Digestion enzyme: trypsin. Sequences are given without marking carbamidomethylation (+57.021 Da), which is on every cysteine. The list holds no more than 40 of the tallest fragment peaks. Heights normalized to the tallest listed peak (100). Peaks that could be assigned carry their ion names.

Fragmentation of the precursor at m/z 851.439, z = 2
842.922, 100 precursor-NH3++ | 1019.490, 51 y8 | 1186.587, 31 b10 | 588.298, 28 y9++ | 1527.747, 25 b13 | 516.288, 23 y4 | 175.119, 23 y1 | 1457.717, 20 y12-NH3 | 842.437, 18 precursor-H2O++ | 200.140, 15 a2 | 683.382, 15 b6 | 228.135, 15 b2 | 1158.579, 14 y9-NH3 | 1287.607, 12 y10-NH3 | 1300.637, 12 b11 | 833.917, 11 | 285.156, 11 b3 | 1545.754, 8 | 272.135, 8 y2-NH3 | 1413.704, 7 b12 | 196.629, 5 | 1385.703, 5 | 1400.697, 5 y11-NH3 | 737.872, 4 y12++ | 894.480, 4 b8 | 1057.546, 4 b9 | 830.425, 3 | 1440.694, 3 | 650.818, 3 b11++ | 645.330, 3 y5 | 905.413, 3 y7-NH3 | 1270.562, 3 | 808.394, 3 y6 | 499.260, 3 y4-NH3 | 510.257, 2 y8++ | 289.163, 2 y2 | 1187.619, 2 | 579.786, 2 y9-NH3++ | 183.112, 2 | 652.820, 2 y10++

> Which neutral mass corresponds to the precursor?
The calculation (m/z − 1.00728) × 2 returns 1700.863 Da.

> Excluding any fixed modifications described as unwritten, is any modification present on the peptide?
No, none.

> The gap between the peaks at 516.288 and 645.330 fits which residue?
Delta = 129.042; match: glutamate (E) (residue mass 129.043).

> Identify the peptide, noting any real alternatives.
{"NLGLERPNYENLNR": "99%"}

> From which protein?
Tubulin alpha chain (SMACR_08161, A0A8S8ZBB6), residues 125 to 138.

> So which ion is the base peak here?
The identity of the m/z 842.922 peak is precursor-NH3++: the whole peptide after loss of ammonia.

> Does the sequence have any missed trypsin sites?
None present.

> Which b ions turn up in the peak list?
b2, b3, b6, b8, b9, b10, b11, b12 and b13.